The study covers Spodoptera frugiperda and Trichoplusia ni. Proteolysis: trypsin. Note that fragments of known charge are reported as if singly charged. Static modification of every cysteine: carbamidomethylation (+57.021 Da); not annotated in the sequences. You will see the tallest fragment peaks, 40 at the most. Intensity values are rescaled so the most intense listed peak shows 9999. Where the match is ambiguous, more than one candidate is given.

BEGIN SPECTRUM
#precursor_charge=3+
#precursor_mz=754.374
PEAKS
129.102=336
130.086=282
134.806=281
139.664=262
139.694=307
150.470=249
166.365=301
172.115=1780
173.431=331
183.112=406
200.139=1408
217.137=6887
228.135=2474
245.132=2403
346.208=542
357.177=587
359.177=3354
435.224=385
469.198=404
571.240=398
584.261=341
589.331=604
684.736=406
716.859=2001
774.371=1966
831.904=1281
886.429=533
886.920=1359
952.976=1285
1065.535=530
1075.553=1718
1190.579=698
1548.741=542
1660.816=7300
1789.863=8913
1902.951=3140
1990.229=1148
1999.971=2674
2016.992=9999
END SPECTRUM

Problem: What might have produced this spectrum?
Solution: {"MLNLELDEIDSQRDKDQAK": "99%"}

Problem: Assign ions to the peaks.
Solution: y1-H2O at 129.102 | y1-NH3 at 130.086 | y2-H2O at 200.139 | a2 at 217.137 | LN internal at 228.135 | b2 at 245.132 | y3 at 346.208 | NLE internal at 357.177 | b3 at 359.177 | y5 at 589.331 | y12^2+ at 716.859 | y13^2+ at 774.371 | y15-H2O^2+ at 886.429 | y15-NH3^2+ at 886.920 | y18^2+ at 1065.535 | y9 at 1075.553 | y10 at 1190.579 | y14 at 1660.816 | y15 at 1789.863 | y16 at 1902.951 | y17-NH3 at 1999.971 | y17 at 2016.992